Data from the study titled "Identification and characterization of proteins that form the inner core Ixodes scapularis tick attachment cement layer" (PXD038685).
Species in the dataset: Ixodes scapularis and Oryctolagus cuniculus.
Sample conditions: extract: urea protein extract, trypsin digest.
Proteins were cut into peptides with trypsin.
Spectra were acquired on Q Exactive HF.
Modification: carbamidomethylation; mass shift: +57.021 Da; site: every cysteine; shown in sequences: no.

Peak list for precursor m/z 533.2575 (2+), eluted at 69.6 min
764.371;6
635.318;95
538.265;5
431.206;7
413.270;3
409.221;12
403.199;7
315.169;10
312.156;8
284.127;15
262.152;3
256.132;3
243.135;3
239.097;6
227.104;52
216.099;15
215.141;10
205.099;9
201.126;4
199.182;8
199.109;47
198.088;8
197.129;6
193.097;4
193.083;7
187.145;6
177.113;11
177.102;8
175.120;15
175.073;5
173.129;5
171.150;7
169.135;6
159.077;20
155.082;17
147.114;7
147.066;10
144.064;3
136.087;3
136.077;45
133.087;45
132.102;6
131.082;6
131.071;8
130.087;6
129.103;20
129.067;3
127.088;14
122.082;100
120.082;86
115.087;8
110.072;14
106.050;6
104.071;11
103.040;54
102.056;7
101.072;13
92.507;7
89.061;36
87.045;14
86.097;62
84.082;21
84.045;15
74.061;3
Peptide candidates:
1. FGPEPEFSR 0.99
Mods: none
Bond coverage: 6 of 8
Annotated peaks:
y1	175.120
y2	262.152
y3	409.221
y4	538.265
y5	635.318
y7++	431.206
b2	205.099
a2	177.102
internal GPE	284.127
E-H2O immonium	84.045
E immonium	102.056
F immonium	120.082